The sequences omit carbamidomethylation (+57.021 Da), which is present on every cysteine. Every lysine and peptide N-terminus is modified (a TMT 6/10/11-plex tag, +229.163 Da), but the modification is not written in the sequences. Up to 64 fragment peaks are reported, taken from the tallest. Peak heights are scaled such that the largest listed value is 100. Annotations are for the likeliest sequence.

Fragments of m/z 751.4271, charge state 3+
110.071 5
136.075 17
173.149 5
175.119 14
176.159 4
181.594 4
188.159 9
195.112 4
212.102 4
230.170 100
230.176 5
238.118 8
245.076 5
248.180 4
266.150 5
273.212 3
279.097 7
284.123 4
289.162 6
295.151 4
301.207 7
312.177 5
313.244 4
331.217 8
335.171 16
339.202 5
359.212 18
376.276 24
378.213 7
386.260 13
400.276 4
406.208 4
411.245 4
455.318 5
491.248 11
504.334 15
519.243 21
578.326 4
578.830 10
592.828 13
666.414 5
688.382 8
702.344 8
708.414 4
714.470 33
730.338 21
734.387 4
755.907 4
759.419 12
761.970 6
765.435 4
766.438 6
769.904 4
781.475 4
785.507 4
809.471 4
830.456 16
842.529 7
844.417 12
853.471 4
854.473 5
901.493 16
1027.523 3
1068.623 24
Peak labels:
ion	m/z
intact tag	230.170
internal PEG	284.123
a1	331.217
internal PLQ	339.202
b1	359.212
y1	376.276
a2	491.248
y2	504.334
b2	519.243
b6^2	592.828
internal PNPK	666.414
a4	702.344
y4	714.470
b4	730.338
b9^2	734.387
y10^2	761.970
b10^2	769.904
y5	785.507
internal PKPEGA	809.471
y6	842.529
y8	1068.623
Ranking:
1) ECPNPKPEGAPLQK (very strong)
Mods: only the fixed ones
Formula: C91[13C]12H169N22[15N]3O28S
Monoisotopic mass: 2251.2603 Da
Precursor mass error: -0.4 ppm
Explained intensity: 54%
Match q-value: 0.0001
Order taken from the database: P3-N4, P5-K6, P7-E8, P11-L12

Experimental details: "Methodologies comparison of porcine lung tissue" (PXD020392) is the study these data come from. Sampled organism(s): Sus scrofa domesticus. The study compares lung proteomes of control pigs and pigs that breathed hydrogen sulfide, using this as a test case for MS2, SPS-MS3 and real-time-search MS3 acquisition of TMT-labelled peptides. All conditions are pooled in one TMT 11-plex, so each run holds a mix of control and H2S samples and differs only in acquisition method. Recorded for this sample: material: lung tissue; tmt mix: control and hydrogen sulfide inhalation lung samples; fraction: fraction 4. enzyme=trypsin. Instrument used: Orbitrap Fusion Lumos. Fragmentation used: HCD.